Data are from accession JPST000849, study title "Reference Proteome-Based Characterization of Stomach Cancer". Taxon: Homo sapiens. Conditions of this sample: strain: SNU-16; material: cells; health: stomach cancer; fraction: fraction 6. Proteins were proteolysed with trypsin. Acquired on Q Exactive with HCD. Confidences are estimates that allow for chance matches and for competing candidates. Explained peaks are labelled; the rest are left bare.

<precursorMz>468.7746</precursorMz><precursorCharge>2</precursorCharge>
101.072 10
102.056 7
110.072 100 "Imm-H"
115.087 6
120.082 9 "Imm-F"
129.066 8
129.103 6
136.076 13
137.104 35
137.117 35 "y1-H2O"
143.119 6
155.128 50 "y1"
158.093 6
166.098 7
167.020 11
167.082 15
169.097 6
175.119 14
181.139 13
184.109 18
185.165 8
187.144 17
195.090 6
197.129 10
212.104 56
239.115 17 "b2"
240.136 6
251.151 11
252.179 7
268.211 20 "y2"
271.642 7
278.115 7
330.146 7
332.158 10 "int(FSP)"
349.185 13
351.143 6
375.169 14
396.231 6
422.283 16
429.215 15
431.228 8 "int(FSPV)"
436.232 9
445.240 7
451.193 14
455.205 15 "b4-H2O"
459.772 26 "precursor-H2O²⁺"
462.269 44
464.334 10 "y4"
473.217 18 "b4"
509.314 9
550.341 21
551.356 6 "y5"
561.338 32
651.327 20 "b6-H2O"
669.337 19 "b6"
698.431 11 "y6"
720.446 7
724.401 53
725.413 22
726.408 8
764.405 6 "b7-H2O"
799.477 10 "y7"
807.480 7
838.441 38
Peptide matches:
  HTFSPVIK(+8.01) (99%)
Theoretical neutral mass: 935.5320 Da | Error: +2.8 ppm | Explained intensity: 37% | Bond coverage: 6 of 7 | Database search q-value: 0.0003 | From protein: Rho guanine nucleotide exchange factor 12 (ARHGEF12, Q9NZN5) | Protein's organism: Homo sapiens | Measured neutral mass: 935.535 Da | Residues the ladder does not order: P5-V6